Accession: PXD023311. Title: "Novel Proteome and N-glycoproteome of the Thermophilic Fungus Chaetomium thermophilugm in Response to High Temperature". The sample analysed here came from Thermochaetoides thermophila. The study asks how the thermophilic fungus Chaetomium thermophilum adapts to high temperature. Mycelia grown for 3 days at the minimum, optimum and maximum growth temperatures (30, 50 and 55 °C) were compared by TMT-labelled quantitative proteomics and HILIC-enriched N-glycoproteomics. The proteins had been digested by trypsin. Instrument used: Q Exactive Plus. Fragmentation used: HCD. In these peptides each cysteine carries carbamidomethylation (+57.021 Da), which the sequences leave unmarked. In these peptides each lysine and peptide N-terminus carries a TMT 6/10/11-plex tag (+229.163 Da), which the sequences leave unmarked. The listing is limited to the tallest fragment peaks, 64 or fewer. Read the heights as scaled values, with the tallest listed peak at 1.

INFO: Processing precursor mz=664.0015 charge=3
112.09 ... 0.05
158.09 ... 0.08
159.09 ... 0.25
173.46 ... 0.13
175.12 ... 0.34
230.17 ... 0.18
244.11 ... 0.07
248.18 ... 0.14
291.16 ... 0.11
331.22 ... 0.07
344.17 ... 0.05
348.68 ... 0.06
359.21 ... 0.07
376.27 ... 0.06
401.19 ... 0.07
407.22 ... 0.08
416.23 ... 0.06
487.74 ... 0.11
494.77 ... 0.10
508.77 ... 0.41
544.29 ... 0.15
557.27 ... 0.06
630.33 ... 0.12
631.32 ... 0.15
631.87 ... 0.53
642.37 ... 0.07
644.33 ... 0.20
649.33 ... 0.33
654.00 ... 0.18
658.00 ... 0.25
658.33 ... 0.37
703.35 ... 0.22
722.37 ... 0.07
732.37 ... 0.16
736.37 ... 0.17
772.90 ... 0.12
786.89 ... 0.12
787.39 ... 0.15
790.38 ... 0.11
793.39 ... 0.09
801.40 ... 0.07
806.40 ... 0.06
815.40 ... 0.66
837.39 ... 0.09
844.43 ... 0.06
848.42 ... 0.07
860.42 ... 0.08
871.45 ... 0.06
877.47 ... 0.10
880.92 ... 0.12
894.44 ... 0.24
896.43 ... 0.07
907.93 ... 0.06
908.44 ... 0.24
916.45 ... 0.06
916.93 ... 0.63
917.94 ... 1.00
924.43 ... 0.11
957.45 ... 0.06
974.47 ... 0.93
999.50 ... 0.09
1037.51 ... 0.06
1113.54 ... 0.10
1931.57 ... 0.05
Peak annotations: 112.09: immonium R-NH3 | 158.09: y1-NH3 | 159.09: immonium W | 175.12: y1 | 230.17: tag ion | 244.11: internal GW | 331.22: a1 | 344.17: y2-NH3 | 359.21: b1 | 401.19: y3-NH3 | 416.23: b2 | 487.74: y9++ | 508.77: b7++ | 544.29: b3 | 557.27: y10-NH3++ | 631.32: b4 | 644.33: b10++ | 658.00: parent-H2O+++ | 658.33: parent-NH3+++ | 703.35: y6 | 732.37: b5 | 736.37: b12++ | 786.89: b13++ | 787.39: b13++ isotope | 790.38: y7 | 806.40: b14-H2O++ | 815.40: b14++ | 860.42: b6 | 908.44: b15++ | 957.45: y9-NH3 | 974.47: y9 | 999.50: b7-NH3 | 1113.54: y10-NH3
Assignment: EGQSTQRPSSPSTGWR, 99%
Molecular formula: C80[13C]4H133N26[15N]O29 | Intensity explained: 55% | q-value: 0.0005 | Protein match: Translation initiation factor IF-2, mitochondrial (CTHT_0017450, G0S2J5) | Protein positions: 372-387 | Organism: Chaetomium thermophilum | Stretches of unproven order: P8-S9, P11-S12